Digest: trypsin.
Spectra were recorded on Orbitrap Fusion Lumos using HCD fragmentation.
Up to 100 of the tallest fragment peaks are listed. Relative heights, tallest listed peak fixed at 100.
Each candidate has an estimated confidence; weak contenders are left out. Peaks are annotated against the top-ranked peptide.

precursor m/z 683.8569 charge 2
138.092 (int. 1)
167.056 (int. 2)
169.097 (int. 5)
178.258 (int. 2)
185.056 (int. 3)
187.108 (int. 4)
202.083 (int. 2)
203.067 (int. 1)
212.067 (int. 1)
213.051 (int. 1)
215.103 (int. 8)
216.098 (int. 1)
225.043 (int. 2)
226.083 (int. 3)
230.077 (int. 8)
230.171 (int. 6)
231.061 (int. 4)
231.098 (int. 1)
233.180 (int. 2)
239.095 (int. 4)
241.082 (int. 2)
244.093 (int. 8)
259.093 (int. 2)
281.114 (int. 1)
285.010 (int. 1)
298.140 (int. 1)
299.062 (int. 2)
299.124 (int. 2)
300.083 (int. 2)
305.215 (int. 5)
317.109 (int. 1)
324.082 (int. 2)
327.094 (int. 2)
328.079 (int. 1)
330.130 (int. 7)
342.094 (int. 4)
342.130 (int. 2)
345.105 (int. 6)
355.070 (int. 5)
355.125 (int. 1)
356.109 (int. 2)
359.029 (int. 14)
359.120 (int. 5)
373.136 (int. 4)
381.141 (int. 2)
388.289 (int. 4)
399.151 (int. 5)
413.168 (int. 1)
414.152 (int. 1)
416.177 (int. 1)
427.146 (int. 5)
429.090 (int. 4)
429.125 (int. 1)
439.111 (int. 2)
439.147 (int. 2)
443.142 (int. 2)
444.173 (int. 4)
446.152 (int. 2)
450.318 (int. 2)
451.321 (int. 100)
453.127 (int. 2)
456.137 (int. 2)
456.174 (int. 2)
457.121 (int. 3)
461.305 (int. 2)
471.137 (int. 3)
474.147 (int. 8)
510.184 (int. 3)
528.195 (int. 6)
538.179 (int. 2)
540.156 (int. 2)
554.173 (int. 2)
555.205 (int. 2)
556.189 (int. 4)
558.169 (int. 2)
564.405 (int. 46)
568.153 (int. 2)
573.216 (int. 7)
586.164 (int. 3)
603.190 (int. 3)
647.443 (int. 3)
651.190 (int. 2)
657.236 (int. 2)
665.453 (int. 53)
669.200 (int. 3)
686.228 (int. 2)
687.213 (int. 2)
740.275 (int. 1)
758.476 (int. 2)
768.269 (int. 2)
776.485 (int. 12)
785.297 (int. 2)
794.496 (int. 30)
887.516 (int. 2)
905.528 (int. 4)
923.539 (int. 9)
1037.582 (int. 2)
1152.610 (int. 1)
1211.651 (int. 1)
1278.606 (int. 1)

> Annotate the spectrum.
187.108,a2
202.083,int(DN-CO)
203.067,int(DD-CO)
215.103,b2
216.098,int(NE-CO)
226.083,int(NE-H2O)
230.077,int(DN)
231.061,int(DD)
231.098,int(ET)
241.082,int(EE-H2O)
244.093,int(NE)
259.093,int(EE)
305.215,whole tag
330.130,b3
345.105,int(DDN)
355.125,int(NEE-H2O)
359.120,int(DNE)
373.136,int(NEE)
416.177,a4
427.146,b4-NH3
444.173,b4
451.321,y1
474.147,int(DDNE)
555.205,b5-H2O
556.189,b5-NH3
564.405,y2
573.216,b5
647.443,y3-H2O
665.453,y3
776.485,y4-H2O
785.297,b7-H2O
794.496,y4
905.528,y5-H2O
923.539,y5
1037.582,y6
1152.610,y7

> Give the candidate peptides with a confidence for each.
VDDNEETIK[+304.2071] (99%)

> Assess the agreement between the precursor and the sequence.
The calculated value is m/z 683.8547, and the resulting error is +3.2 ppm.

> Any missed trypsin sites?
None present.

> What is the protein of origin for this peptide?
Adenylate kinase isoenzyme 1 (Ak1, Q9R0Y5), residues 139 to 147.

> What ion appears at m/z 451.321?
That's y1 at m/z 451.321, in other words the last residue (K), charge 1+.